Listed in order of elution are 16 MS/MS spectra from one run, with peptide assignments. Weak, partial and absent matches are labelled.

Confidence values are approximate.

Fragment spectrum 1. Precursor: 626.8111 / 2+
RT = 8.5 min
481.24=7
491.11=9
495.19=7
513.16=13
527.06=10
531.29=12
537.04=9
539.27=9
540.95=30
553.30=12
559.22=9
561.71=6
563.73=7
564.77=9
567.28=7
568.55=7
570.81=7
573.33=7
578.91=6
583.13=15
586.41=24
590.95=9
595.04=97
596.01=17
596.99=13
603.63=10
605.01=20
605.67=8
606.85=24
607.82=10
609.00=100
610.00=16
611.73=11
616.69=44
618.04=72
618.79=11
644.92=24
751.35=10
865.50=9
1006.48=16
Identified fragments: -
Rank 1: no peptide assigned

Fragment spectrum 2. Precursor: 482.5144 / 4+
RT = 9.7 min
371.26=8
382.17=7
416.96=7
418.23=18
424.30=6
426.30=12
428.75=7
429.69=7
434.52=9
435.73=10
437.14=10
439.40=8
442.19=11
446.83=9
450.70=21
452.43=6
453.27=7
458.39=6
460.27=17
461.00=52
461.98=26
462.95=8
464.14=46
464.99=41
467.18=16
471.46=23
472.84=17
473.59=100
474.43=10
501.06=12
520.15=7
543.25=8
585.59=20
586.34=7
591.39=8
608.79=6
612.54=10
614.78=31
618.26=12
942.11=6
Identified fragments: -
Rank 1: not identified

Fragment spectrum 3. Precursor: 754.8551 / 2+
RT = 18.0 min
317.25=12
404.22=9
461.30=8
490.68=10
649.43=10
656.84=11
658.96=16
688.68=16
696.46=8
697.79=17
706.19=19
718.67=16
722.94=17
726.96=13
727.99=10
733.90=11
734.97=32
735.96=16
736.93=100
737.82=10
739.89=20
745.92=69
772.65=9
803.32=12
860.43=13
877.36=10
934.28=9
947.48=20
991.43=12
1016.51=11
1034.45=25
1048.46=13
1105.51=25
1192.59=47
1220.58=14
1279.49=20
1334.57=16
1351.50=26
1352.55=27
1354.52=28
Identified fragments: -
Rank 1: unknown

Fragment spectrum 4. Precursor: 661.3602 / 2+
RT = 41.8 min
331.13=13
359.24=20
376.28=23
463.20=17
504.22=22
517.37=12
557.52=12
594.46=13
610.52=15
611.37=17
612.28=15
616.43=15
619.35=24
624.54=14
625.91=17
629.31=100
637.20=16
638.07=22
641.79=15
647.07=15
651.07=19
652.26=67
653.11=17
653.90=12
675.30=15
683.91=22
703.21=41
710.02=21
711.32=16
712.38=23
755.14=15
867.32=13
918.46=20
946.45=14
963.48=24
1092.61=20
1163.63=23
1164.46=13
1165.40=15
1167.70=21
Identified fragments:
376.28	y1
619.35	y3
963.48	y7
359.24	b1
517.37	b3
703.21	b5
946.45	b7
331.13	a1
675.30	a5
918.46	a7
652.26	precursor-H2O^2+
Rank 1: [TMT6plex]-EASGEGWK[TMT6plex]
Match probability: 0.45
Alternative assignments: other - 0.55

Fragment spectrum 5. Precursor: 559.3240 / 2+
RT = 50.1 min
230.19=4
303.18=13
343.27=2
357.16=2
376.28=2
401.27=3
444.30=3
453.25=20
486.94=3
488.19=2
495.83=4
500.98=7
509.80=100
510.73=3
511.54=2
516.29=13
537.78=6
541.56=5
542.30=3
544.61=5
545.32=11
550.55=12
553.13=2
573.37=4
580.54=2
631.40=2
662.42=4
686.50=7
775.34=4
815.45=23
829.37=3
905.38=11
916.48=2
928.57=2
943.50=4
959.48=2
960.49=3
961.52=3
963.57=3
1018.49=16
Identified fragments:
303.18	y2
775.34	y6
343.27	b1
444.30	b2
573.37	b3
686.50	b4
815.45	b5
943.50	b6
545.32	y4 or a3
550.55	precursor-H2O^2+
Rank 1: [TMT6plex]-LTELEQR
Match probability: 0.80
Alternative assignments: other - 0.20

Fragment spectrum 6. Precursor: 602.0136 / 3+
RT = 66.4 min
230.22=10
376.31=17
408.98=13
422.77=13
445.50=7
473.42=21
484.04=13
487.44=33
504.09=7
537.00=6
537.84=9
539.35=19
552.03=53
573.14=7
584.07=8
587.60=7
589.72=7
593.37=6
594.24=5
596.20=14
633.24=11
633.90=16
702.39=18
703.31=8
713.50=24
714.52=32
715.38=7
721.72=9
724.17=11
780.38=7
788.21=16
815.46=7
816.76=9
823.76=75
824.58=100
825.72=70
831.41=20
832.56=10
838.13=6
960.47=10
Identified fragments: -
Rank 1: no confident match

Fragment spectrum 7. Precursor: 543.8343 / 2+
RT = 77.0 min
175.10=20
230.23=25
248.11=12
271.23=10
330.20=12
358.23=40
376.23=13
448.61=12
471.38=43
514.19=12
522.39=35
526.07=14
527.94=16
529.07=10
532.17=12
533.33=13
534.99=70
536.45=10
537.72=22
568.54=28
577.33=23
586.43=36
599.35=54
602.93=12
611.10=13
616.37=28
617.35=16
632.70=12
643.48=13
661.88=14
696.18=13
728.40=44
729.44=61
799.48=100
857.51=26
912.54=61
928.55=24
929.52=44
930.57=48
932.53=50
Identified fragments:
175.10	y1
616.37	y5
729.44	y6
358.23	b1
471.38	b2
728.40	b4
799.48	b5
912.54	b6
271.23	y2-NH3
599.35	y5-NH3
330.20	a1
534.99	precursor-H2O^2+
Rank 1: [TMT6plex]-QIAWALR
Match probability: 0.70
Alternative assignments: other - 0.30

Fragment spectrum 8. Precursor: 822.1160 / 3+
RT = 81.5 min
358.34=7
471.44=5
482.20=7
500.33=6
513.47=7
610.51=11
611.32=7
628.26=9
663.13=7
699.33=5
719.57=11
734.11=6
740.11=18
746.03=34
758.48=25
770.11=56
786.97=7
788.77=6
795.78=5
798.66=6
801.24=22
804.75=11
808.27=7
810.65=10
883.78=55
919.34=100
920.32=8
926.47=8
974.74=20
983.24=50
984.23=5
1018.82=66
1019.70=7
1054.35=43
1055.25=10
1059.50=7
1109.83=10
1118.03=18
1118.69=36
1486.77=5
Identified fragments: -
Rank 1: no confident match

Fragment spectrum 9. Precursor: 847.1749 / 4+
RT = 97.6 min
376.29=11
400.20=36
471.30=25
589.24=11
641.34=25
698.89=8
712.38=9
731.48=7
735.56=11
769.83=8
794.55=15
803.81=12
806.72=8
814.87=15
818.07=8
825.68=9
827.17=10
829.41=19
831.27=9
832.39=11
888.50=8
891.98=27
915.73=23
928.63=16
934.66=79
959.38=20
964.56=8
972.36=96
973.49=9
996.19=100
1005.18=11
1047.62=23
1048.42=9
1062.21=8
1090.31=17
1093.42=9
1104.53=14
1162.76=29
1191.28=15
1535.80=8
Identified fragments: -
Rank 1: no confident match

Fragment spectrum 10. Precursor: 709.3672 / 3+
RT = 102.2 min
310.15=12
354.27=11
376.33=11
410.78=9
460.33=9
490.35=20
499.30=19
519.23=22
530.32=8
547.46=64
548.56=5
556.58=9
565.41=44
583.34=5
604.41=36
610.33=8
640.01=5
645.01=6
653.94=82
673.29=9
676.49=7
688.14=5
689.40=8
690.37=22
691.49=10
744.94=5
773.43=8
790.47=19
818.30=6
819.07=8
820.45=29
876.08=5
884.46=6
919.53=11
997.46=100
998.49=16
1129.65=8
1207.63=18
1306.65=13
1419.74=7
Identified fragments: -
Rank 1: unassigned

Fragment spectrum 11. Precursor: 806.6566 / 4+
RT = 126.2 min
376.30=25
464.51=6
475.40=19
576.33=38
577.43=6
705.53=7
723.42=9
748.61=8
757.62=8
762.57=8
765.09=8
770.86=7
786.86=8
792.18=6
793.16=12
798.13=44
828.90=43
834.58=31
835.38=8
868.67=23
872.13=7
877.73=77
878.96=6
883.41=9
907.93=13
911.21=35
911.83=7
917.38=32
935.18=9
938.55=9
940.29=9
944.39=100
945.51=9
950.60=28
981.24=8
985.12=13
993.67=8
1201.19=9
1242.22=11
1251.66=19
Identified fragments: -
Rank 1: no confident match

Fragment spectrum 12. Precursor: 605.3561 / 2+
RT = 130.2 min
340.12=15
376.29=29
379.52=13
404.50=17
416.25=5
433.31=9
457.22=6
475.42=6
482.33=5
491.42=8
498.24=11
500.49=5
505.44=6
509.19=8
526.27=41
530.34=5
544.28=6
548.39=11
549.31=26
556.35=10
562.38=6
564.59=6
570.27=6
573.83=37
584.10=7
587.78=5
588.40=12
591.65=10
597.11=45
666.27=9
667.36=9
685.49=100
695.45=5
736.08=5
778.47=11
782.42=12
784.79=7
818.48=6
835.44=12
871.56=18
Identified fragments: -
Rank 1: not identified

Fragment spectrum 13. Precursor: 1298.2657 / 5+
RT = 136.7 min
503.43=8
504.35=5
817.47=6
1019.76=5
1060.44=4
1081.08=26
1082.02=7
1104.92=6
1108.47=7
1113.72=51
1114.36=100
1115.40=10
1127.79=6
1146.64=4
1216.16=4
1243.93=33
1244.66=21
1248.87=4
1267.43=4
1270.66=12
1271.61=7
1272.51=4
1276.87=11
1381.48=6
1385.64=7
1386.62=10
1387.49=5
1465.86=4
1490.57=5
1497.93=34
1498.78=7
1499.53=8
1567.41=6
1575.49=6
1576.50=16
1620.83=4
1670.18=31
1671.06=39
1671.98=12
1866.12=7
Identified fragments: -
Rank 1: none found

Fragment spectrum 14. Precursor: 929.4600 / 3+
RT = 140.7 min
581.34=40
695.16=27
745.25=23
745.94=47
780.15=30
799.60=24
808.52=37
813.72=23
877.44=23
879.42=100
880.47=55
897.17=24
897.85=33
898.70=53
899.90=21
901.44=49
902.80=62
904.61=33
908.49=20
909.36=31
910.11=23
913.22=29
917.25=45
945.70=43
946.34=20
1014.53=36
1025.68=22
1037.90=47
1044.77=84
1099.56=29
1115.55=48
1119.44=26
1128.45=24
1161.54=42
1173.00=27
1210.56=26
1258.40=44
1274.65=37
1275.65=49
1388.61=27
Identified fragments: -
Rank 1: unknown

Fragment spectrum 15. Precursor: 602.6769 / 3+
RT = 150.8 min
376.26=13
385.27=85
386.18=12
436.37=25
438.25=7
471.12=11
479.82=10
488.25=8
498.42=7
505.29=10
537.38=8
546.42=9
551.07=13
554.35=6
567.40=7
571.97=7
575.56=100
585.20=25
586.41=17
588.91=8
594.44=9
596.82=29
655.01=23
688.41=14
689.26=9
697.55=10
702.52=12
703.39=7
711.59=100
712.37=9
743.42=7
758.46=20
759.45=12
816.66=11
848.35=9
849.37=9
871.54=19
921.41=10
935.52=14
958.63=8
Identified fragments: -
Rank 1: unidentified

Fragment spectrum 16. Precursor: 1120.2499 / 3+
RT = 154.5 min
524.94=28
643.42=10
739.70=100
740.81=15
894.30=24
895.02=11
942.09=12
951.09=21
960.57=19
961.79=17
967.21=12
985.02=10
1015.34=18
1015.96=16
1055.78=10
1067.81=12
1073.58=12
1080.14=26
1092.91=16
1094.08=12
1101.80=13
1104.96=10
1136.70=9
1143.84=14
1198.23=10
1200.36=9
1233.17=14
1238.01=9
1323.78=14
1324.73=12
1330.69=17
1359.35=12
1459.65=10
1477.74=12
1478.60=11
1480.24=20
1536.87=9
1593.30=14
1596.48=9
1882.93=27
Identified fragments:
643.42	y5
960.57	y8
1073.58	y9
1330.69	y11
524.94	b7^2+
1477.74	b10
739.70	b10^2+
894.30	b13^2+
1015.34	b15^2+
1143.84	b17^2+
1200.36	b18^2+
1593.30	b25^2+
1459.65	y12 or b10-H2O
Rank 1: [TMT6plex]-SSRPEFDWQDPLVLEEQLTTDEILIR
Match probability: 0.90
Precursor error: -0.5 ppm; Matched intensity: 44%; Protein match: Glutaryl-CoA dehydrogenase, mitochondrial (GCDH, Q92947)

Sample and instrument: Species: Homo sapiens. Experimental condition: fraction: 17. Protease used: trypsin. Which instrument and fragmentation? Orbitrap Fusion Lumos and CID. Expect fragment mass errors of up to 0.5 m/z.